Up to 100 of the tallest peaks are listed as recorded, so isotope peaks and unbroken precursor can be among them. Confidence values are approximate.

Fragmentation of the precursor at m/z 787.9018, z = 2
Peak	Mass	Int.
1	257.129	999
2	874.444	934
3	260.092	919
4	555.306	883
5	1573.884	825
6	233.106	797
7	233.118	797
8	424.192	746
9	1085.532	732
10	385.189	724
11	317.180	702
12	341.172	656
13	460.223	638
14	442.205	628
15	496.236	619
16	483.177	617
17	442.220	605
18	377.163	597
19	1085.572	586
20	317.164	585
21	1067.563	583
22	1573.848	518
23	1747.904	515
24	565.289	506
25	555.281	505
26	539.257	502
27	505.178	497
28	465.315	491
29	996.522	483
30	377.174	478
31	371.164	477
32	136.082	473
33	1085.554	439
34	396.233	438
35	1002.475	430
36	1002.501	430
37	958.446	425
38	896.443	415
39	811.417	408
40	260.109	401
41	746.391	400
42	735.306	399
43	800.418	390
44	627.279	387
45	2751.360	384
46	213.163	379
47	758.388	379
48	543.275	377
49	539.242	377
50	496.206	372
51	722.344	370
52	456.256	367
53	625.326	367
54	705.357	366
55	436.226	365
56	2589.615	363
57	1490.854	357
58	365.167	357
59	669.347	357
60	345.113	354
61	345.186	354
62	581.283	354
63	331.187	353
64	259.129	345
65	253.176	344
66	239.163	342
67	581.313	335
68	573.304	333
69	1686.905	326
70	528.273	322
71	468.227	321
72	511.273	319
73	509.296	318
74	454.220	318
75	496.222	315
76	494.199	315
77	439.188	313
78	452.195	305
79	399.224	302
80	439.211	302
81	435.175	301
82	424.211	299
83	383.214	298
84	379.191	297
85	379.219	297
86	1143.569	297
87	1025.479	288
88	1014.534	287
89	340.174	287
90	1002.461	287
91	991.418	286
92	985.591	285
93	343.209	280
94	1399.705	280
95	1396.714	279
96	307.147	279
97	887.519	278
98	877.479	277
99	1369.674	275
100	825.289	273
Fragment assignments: 233.118 (y(2)); 257.129 (int. QGA); 260.092 (int. SGD); 331.187 (a(3)); 341.172 (b(3)-18); 377.163 (y(4)); 442.205 (b(4)-18); 460.223 (b(4)); 543.275 (y(6)-18); 555.281 (b(5)-18); 573.304 (b(5)); 746.391 (y(8)); 758.388 (b(7)); 811.417 (b(8)-18); 874.444 (y(10)); 996.522 (b(10)-18); 1002.475 (y(11)); 1014.534 (b(10)); 1067.563 (b(11)-18); 1085.532 (b(11))
Interpretation: ATWTIQGAANALSGDV (99%)
Modified residues: none; Formula: C68H107N19O24; Calculated mass: 1573.7736 Da; Mass error: +9.8 ppm; Bond coverage: 9 of 15; Precursor neutral mass: 1573.789 Da

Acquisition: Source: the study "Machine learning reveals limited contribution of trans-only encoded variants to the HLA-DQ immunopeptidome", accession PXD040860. Organism(s): Homo sapiens. Experimental condition: run type: fraction series; strain: IHW09043; material: HLA-homozygous B lymphoblastoid cells; medium: RPMI with 15% fetal bovine serum and sodium pyruvate; extract: HLA-DQ-bound peptides (SPVL3 antibody affinity eluate); fraction: RP-HPLC fraction 25. Which protease was used? None; the peptides were measured undigested. The data come from TripleTOF 5600.